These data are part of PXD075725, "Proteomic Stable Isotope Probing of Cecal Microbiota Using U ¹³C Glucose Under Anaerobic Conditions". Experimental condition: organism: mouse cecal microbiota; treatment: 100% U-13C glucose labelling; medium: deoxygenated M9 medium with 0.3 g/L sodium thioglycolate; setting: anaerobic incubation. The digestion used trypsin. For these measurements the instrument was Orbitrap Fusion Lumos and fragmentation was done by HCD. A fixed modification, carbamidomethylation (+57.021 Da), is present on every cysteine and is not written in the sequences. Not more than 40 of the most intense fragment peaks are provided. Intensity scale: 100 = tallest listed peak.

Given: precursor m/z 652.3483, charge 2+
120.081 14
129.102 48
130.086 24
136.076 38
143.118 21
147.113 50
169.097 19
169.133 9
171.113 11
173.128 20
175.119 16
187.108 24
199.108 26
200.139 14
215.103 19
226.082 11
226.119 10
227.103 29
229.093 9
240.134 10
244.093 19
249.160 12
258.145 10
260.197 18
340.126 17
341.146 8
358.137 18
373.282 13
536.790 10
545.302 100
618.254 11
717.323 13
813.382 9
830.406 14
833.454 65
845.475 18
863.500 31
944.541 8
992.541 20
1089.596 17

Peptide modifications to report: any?
None.

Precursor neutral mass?
Multiplying (m/z − 1.00728) by 2 gives a neutral mass of 1302.682 Da.

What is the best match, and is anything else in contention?
VDPENNYVLIK - near certain, 99%

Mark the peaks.
y1-H2O = 129.10, y1-NH3 = 130.09, imm(Y) = 136.08, y1 = 147.11, a2 = 187.11, int PE-CO = 199.11, b2 = 215.10, int EN-H2O = 226.08, int PE = 227.10, int NN = 229.09, int EN = 244.09, y2 = 260.20, int ENN-H2O = 340.13, int PEN = 341.15, int ENN = 358.14, y3 = 373.28, y9-NH3++ = 536.79, y9++ = 545.30, int PENNY = 618.25, int PENNYV = 717.32, y7 = 863.50, y8 = 992.54, y9 = 1089.60

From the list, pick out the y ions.
y1, y2, y3, y7, y8 and y9.

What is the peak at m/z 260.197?
It is y2 at m/z 260.197: the last 2 residues (IK), charge 1+.

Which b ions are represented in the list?
b2.